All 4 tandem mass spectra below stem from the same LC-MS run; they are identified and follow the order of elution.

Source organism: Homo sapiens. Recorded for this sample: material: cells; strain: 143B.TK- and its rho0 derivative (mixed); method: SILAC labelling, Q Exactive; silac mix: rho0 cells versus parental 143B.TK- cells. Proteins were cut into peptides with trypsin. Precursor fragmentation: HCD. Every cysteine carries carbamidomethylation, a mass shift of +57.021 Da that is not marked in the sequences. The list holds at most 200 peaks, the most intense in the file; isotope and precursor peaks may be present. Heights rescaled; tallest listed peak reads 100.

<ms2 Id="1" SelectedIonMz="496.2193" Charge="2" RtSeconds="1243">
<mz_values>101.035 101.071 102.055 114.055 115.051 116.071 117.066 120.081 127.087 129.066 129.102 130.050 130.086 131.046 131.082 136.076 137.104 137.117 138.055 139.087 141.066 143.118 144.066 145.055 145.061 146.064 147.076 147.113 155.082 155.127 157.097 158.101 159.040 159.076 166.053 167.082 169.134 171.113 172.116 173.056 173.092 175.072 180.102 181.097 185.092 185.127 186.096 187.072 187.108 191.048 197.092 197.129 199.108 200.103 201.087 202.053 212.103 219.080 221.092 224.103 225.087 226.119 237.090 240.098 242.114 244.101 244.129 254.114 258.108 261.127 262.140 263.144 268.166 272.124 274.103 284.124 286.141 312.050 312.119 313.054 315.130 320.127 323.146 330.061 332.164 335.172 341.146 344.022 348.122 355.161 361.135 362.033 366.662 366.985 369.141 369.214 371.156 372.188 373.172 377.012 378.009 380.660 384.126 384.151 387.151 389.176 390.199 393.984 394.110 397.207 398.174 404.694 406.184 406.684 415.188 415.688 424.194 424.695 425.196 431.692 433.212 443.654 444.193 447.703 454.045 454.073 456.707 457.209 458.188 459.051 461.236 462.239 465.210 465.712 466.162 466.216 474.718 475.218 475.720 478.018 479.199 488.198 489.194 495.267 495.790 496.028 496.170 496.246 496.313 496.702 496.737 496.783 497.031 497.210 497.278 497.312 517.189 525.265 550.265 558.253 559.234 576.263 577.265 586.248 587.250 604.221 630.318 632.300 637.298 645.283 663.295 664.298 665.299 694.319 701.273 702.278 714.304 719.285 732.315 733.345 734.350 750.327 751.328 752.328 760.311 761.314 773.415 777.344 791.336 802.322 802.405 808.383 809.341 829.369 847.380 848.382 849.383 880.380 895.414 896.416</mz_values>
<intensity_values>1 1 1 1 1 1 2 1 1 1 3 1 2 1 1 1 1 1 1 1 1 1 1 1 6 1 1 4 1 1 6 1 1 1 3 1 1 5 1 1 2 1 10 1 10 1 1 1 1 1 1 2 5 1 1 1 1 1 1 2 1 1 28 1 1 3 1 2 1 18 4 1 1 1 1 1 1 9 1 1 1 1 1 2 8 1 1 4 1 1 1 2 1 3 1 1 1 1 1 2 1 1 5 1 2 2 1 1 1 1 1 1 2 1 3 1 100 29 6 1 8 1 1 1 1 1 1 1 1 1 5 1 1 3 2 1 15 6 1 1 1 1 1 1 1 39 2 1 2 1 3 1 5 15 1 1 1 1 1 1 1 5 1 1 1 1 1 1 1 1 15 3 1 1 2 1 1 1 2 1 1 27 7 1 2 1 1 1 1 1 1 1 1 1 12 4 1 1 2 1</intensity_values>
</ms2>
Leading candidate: [+43.0058]-TPSSDAQDK (99%)
Matched peaks:
424.194 y8++
424.695 y8++ 13C
750.327 y7
663.295 y6
847.380 y8
185.092 internal-PS
751.328 y7 13C
425.196 y8++ 13C2
157.097 internal-PS-CO
145.061 b1
461.236 y4
576.263 y5
147.113 y1
262.140 y2
848.382 y8 13C
664.298 y6 13C
415.188 y8-H2O++
129.102 y1-H2O
387.151 internal-PSSD
732.315 y7-H2O
130.086 y1-NH3
117.066 a1
254.114 internal-PSS-H2O
224.103 b2-H2O
390.199 y3
415.688 y8-H2O++ 13C
752.328 y7 13C2
462.239 y4 13C
373.172 y3-NH3
167.082 internal-PS-H2O
586.248 internal-PSSDAQ
366.662 y7-H2O++
458.188 internal-PSSDA
829.369 y8-H2O
187.072 internal-DA
849.383 y8 13C2
272.124 internal-PSS
577.265 y5 13C
101.071 Imm-Q
372.188 y3-H2O
175.072 internal-SS
147.076 internal-SS-CO
242.114 b2
274.103 internal-SDA
244.129 y2-H2O
158.101 internal-PS-CO 13C
186.096 internal-PS 13C
665.299 y6 13C2
315.130 internal-DAQ
559.234 y5-NH3
361.135 internal-SSDA
200.103 internal-AQ
159.076 internal-DA-CO
146.064 b1 13C
645.283 y6-H2O
587.250 internal-PSSDAQ 13C
263.144 y2 13C
323.146 y6-H2O++
558.253 y5-H2O

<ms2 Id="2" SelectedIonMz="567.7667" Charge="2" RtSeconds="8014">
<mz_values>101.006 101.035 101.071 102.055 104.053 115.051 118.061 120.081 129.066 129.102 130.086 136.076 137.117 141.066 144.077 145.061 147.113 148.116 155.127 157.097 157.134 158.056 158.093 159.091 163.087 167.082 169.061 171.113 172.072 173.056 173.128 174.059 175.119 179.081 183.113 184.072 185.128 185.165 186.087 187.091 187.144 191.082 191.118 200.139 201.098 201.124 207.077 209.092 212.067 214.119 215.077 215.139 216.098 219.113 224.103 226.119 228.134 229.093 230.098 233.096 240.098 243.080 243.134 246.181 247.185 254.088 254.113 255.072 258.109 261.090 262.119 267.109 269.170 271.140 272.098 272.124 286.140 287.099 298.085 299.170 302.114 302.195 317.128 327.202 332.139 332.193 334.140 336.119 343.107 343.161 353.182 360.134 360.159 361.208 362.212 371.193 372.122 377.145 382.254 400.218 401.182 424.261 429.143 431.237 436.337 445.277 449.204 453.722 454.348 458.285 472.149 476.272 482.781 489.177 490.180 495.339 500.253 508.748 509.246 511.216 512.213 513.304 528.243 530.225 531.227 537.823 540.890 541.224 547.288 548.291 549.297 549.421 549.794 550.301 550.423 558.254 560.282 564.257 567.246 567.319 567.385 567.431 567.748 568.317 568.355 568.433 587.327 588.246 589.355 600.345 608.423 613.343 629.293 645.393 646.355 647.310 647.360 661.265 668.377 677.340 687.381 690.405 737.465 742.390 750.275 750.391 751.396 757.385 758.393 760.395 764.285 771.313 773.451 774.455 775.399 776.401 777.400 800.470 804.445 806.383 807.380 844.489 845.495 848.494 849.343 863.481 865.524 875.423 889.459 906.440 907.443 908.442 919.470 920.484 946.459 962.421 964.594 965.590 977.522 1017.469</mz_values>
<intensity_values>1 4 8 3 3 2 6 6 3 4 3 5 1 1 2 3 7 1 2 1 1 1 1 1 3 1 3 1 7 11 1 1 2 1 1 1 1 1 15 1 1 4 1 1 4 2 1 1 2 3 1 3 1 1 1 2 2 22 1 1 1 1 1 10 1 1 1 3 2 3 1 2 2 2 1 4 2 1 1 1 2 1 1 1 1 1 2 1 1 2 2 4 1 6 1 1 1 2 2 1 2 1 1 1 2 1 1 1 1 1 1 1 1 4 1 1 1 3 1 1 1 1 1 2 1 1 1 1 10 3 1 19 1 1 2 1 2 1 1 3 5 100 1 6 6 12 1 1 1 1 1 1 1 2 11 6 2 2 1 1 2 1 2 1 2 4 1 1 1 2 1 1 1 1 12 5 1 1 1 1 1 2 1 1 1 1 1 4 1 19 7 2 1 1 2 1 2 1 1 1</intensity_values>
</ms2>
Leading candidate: [+43.0058]-GQMEVWDVK (99%)
Matched peaks:
229.093 b2
906.440 y7
775.399 y6
646.355 y5
547.288 y4
246.181 y2
101.071 Imm-Q
147.113 y1
907.443 y7 13C
361.208 y3
776.401 y6 13C
101.035 b1
489.177 b4
201.098 a2
360.134 b3
129.102 y1-H2O
102.055 Imm-E
508.748 y8-H2O++
548.291 y4 13C
130.086 y1-NH3
104.053 Imm-M
401.182 internal-VWD
530.225 internal-EVWD
908.442 y7 13C2
647.360 y5 13C
212.067 b2-NH3
360.159 internal-MEV
509.246 y8-H2O++ 13C
757.385 y6-H2O
159.091 Imm-W
1017.469 y8-NH3
332.139 a3
343.107 b3-NH3
230.098 b2 13C
472.149 b4-NH3
777.400 y6 13C2
247.185 y2 13C
362.212 y3 13C
758.393 y6-H2O 13C
500.253 internal-VWDV
549.297 y4 13C2
453.722 y7++
588.246 b5
490.180 b4 13C
148.116 y1 13C
531.227 internal-EVWD 13C

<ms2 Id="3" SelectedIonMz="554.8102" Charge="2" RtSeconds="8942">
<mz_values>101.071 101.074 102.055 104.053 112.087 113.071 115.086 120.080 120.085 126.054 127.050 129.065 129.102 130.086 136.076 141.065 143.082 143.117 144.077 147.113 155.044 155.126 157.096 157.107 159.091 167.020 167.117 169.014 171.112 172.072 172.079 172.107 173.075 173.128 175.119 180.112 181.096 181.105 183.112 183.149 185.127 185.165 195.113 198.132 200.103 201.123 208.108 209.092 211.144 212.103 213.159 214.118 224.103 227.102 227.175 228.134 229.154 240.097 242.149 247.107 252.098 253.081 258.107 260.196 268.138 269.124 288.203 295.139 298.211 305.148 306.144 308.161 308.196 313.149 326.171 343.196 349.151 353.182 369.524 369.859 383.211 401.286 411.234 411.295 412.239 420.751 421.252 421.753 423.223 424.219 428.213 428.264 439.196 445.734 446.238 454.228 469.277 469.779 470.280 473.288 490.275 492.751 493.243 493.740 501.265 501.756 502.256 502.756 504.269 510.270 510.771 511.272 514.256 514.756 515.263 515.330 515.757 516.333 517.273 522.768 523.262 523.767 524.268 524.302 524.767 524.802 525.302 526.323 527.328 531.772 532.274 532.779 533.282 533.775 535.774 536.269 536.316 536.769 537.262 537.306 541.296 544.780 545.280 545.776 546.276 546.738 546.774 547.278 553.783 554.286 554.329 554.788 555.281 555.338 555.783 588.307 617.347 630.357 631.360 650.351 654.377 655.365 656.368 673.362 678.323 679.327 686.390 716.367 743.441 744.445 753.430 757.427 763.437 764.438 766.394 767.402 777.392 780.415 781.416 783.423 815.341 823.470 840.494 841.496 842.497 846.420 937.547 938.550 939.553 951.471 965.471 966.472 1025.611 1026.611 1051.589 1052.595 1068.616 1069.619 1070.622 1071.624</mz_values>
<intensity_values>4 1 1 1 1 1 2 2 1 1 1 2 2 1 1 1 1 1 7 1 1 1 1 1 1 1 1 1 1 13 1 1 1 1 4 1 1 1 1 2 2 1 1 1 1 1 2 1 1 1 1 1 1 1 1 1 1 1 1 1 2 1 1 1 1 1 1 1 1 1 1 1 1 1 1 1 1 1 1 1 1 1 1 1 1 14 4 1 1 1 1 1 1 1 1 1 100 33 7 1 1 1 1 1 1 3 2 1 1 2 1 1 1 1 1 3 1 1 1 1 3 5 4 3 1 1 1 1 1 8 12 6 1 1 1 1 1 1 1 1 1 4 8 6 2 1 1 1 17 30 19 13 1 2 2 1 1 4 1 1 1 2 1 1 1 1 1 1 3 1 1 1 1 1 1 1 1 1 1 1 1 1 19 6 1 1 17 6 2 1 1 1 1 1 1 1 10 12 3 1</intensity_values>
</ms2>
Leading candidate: [+43.0058]-QPPIDNIIR (99%)
Matched peaks:
469.277 y8++
469.779 y8++ 13C
840.494 y7
937.547 y8
420.751 y7++
172.072 b1
144.077 a1
470.280 y8++ 13C2
841.496 y7 13C
938.550 y8 13C
630.357 y5
101.071 Imm-Q
421.252 y7++ 13C
175.119 y1
743.441 y6
515.330 y4
183.149 internal-PI-CO
252.098 b2-NH3
939.553 y8 13C2
423.223 internal-PPID
842.497 y7 13C2
326.171 internal-PID
288.203 y2
211.144 internal-PI
631.360 y5 13C
744.445 y6 13C
269.124 b2
421.753 y7++ 13C2
308.196 internal-PPI
195.113 internal-PP
516.333 y4 13C
173.075 b1 13C
349.151 b3-NH3
228.134 internal-NI
157.107 y1-H2O
650.351 internal-PPIDNI
401.286 y3
823.470 y7-NH3
167.117 internal-PP-CO
112.087 Imm-R-NH3
412.239 y7-NH3++
227.175 internal-II

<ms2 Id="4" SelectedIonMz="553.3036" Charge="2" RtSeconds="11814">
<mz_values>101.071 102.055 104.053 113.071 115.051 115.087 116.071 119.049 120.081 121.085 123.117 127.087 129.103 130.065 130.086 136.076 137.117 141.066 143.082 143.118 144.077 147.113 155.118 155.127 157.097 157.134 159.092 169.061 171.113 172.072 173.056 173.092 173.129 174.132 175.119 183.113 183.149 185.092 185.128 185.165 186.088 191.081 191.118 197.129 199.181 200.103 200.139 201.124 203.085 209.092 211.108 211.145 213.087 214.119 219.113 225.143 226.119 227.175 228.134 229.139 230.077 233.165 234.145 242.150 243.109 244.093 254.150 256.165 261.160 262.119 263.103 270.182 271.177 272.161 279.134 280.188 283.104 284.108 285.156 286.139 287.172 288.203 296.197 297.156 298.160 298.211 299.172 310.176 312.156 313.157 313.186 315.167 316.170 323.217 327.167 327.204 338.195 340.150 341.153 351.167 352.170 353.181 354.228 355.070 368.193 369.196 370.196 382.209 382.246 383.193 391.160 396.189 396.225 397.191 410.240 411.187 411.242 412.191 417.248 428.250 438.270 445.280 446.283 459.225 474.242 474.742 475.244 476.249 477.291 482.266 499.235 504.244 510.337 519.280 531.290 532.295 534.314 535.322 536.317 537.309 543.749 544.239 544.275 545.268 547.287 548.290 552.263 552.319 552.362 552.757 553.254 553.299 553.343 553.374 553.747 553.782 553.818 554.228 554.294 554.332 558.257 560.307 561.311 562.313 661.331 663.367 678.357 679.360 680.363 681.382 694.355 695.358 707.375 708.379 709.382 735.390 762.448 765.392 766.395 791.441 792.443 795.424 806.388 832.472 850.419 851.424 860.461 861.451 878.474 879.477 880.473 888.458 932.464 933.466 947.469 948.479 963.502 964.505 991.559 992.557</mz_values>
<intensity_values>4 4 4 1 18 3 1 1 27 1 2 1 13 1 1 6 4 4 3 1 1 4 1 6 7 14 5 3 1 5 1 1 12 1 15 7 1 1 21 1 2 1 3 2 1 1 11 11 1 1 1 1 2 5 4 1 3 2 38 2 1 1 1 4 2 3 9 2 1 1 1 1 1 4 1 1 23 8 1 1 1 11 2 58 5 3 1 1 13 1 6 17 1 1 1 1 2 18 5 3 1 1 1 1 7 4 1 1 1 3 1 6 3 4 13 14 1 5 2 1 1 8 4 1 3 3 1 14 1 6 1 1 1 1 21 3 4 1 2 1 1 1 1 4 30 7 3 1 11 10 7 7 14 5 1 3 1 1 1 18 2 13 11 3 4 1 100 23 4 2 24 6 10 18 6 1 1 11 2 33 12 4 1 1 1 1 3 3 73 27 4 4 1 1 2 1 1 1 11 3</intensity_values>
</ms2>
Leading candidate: [+43.0058]-ALSIFNELR (99%)
Matched peaks:
678.357 y5
878.474 y7
297.156 b3-H2O
228.134 b2
791.441 y6
879.477 y7 13C
120.081 Imm-F
679.360 y5 13C
531.290 y4
115.051 b1
315.167 b3
175.119 y1
410.240 b4-H2O
173.129 internal-LS-CO
792.443 y6 13C
200.139 a2
991.559 y8
201.124 internal-LS
288.203 y2
183.113 internal-LS-H2O
298.160 b3-H2O 13C
102.055 Imm-E
661.331 y5-NH3
880.473 y7 13C2
680.363 y5 13C2
396.225 y6++
532.295 y4 13C
992.557 y8 13C
861.451 y7-NH3
860.461 y7-H2O
244.093 internal-NE
229.139 b2 13C
417.248 y3
271.177 y2-NH3
287.172 a3
316.170 b3 13C
121.085 Imm-F 13C
233.165 internal-IF-CO
428.250 b4
261.160 internal-IF
174.132 internal-LS-CO 13C
411.242 b4-H2O 13C
391.160 internal-FNE
504.244 internal-IFNE
262.119 internal-FN